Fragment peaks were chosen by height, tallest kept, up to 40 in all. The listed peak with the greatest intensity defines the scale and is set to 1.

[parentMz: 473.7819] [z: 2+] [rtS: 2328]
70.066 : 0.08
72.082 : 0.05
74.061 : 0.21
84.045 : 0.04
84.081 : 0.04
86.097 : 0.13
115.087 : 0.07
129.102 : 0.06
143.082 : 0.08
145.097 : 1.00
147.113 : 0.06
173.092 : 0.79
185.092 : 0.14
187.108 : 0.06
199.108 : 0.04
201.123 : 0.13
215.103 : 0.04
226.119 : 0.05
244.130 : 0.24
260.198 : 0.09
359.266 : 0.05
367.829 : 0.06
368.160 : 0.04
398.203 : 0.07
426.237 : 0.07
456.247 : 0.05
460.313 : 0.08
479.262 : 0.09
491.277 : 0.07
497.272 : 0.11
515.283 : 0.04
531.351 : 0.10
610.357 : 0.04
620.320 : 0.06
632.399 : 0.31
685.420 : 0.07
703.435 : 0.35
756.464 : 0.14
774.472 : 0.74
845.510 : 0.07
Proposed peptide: TAAATATVLK
Confidence: confident
Modified residues: none | Theoretical neutral mass: 945.5495 Da | Mass error: -0.3 ppm | Explained intensity: 83% | Bond coverage: 9 of 9 | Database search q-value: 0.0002 | Order taken from the database: none
Peak annotations: 145.097 a2 | 173.092 b2 | 774.472 y8 | 703.435 y7 | 632.399 y6 | 244.130 b3 | 74.061 a1 | 756.464 y8-H2O | 201.123 internal TV | 86.097 L/I immonium | 531.351 y5 | 260.198 y2 | 143.082 internal AA | 460.313 y4 | 115.087 internal AA-CO | 845.510 y9 | 398.203 b5-H2O | 685.420 y7-H2O | 129.102 y1-H2O | 147.113 y1 | 359.266 y3 | 72.082 V immonium | 226.119 b3-H2O | 84.081 K-NH3 immonium

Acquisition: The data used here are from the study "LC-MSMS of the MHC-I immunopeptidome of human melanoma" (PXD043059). The sample originates from Homo sapiens. The sample: extract: MHC class I immunoprecipitated peptides. Sample preparation did not include digestion with a protease. The data come from orbitrap.